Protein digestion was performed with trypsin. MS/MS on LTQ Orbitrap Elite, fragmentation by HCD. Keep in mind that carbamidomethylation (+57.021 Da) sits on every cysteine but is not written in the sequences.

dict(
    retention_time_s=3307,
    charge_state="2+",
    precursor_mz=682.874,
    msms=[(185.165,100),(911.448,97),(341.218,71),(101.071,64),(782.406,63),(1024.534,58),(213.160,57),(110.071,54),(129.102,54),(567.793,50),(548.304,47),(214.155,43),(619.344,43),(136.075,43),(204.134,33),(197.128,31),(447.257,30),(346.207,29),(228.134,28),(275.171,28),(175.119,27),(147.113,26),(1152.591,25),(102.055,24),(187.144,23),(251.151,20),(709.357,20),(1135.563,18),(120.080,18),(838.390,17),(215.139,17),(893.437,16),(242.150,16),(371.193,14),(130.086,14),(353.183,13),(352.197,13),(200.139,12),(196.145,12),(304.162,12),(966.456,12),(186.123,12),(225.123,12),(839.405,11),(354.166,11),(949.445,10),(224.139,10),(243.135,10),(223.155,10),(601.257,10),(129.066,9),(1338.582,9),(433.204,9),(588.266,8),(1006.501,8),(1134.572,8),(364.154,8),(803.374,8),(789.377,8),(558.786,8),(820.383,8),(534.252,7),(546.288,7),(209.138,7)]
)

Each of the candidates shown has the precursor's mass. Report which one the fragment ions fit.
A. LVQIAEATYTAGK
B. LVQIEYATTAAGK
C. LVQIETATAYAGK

(B)
Matched ions (b and y): 8 for A, 13 for B and 9 for C.

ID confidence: 0.99
Fragment matches:
* 185.165 = a(2)
* 911.448 = y(9)
* 341.218 = b(3)
* 101.071 = immonium Q
* 782.406 = y(8)
* 1024.534 = y(10)
* 213.160 = b(2)
* 129.102 = y(1)-H2O
* 567.793 = y(11)-H2O 2+
* 548.304 = y(6)
* 214.155 = internal QI-CO
* 619.344 = y(7)
* 136.075 = immonium Y
* 204.134 = y(2)
* 447.257 = y(5)
* 346.207 = y(4)
* 228.134 = internal VQ
* 275.171 = y(3)
* 147.113 = y(1)
* 1152.591 = y(11)
* 102.055 = immonium E
* 1135.563 = y(11)-NH3
* 215.139 = internal IE-CO
* 893.437 = y(9)-H2O
* 242.150 = internal QI
* 371.193 = internal QIE
* 130.086 = y(1)-NH3
* 353.183 = internal QIE-H2O
* 200.139 = internal VQ-CO
* 186.123 = y(2)-H2O
* 225.123 = internal IE-H2O
* 243.135 = internal IE
* 129.066 = internal AG
* 1134.572 = y(11)-H2O